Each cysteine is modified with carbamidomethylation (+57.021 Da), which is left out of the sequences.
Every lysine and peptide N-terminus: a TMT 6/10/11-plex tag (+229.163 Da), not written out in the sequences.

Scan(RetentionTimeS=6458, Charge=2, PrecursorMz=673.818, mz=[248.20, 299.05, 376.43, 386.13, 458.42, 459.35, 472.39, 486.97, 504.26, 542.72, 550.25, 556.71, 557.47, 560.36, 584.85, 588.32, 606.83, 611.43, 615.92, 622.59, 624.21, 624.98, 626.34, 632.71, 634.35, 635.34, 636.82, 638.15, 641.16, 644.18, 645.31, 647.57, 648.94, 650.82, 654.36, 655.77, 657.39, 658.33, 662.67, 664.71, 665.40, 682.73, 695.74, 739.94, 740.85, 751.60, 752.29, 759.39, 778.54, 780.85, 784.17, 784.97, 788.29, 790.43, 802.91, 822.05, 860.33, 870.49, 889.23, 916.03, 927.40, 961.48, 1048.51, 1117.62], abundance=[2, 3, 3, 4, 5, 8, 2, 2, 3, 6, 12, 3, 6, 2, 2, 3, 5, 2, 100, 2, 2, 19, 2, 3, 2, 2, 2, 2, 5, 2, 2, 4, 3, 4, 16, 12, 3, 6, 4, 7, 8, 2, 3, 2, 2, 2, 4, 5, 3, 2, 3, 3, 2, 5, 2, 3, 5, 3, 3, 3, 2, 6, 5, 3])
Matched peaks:
y2 +S(+79.97)L: 299.05
y3 +S: 386.13
y5 +TT: 588.32
y8 +VDS: 889.23
b2 +EV: 458.42
b3 +V: 557.47
b5 +DS: 759.39
b6 +T: 860.33
b7 +T: 961.48
b8 +S: 1048.51
b4-H2O: 654.36
b9-H3PO4: 1117.62
p-H3PO4(2+): 624.98
Likeliest peptide: EVVDSTTSS(+79.97)L
Certainty: 0.95
Modified residues: phosphorylation on S9
Chemical formula: C50[13C]4H93N11[15N]O25P
Calculated mass: 1345.6217 Da
Share of listed intensity explained: 23%
Backbone bonds with an ion: 6 of 9
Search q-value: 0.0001
Protein match: Metabotropic glutamate receptor 2 (Grm2, Q14BI2)
Position in protein: 863-872
Taxon: Mus musculus
Order taken from the database: E1-V2, D4-S5, S9-L10

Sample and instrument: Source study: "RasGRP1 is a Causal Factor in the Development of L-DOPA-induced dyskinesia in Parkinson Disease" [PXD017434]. The biological source of the sample is Mus musculus. Recorded for this sample: material: striatum; treatment: L-DOPA; extract: phosphopeptide enrichment (Fe-NTA). The proteins were cleaved with trypsin. Instrument and fragmentation method: Orbitrap Fusion, CID. Fragment masses are of low resolution, good to about 0.5 m/z.